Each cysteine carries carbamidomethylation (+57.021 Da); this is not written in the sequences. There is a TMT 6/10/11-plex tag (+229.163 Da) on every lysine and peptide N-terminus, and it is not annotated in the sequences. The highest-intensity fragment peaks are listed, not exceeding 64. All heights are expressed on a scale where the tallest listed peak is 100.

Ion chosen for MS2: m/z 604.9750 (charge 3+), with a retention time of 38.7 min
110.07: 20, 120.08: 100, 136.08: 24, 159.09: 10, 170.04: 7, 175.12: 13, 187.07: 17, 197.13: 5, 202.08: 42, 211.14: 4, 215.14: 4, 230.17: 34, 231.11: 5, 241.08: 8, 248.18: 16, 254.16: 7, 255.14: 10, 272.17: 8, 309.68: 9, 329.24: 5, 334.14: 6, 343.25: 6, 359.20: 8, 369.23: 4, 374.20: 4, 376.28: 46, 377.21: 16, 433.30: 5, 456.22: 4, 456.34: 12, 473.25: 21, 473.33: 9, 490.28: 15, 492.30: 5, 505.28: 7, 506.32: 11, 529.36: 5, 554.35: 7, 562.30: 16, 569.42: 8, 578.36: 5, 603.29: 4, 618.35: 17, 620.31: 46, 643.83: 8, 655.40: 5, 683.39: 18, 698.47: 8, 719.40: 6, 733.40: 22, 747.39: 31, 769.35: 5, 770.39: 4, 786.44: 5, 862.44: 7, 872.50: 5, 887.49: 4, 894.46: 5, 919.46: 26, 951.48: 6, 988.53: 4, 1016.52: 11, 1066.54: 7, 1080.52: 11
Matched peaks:
- 175.12: y1
- 272.17: y2
- 359.20: y3
- 473.25: y4
- 620.31: y5
- 733.40: y6
- 862.44: y7
- 919.46: y8
- 1066.54: y9
- 377.21: b1
- 490.28: b2
- 618.35: b3
- 747.39: b4
- 894.46: b5
- 951.48: b6
- 1080.52: b7
- 254.16: y2-H2O
- 255.14: y2-NH3
- 456.22: y4-NH3
- 603.29: y5-NH3
- 554.35: b3-CH4SO
- 683.39: b4-CH4SO
- 1016.52: b7-CH4SO
- 719.40: a4
- 187.07: int. GE
- 334.14: int. EFG
- 120.08: immonium F
- 230.17: whole tag
Best candidate: M[+15.9949]LQEFGEIFNSPR (prob. 99%)
Modifications: oxidation on M1
Formula: C78[13C]4H126N19[15N]O24S
Calculated mass: 1811.9079 Da
Precursor mass error: -2.6 ppm
Cleavages seen: 12 of 12
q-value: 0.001

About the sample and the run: Derived from Chryseobacterium sp. P567. The digestion used trypsin. Run on Orbitrap Exploris 480, fragmented with HCD.